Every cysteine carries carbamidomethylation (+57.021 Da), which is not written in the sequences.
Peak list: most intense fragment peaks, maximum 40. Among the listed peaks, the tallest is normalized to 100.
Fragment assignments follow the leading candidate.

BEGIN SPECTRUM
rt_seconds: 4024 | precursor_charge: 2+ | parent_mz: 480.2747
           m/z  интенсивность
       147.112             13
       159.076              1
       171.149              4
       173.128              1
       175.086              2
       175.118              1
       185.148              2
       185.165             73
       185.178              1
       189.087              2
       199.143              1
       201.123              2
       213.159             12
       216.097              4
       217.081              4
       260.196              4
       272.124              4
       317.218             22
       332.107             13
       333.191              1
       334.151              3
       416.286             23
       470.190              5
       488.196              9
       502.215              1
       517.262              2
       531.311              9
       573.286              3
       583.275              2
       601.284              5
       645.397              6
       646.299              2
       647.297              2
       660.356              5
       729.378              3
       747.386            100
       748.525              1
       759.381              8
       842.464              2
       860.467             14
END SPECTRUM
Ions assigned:
147.112 y_1 +K
260.196 y_2 +L
317.218 y_3 +G
416.286 y_4 +V
531.311 y_5 +D
660.356 y_6 +E
747.386 y_7 +S
860.467 y_8 +I
213.159 b_2 +VI
729.378 y_7-H2O
842.464 y_8-H2O
185.165 a_2
173.128 int IS-CO
189.087 int SE-CO
201.123 int IS
217.081 int SE
272.124 int DVG
332.107 int SED
Peptide: VISEDVGLK - very high
PTMs: none
Theoretical neutral mass: 958.5335 Da
Precursor error: +1.4 ppm
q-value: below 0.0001
Source protein: Chaperonin GroEL (groEL, Q6MRI1)
Residues: 299-307
Measured neutral mass: 958.535 Da

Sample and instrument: Conditions of this sample: organism: Bdellovibrio bacteriovorus; material: cells; extract: whole cell extract; method: Q Exactive, HCD, 120 min gradient. The proteins had been digested by trypsin. How were the ions fragmented? By HCD.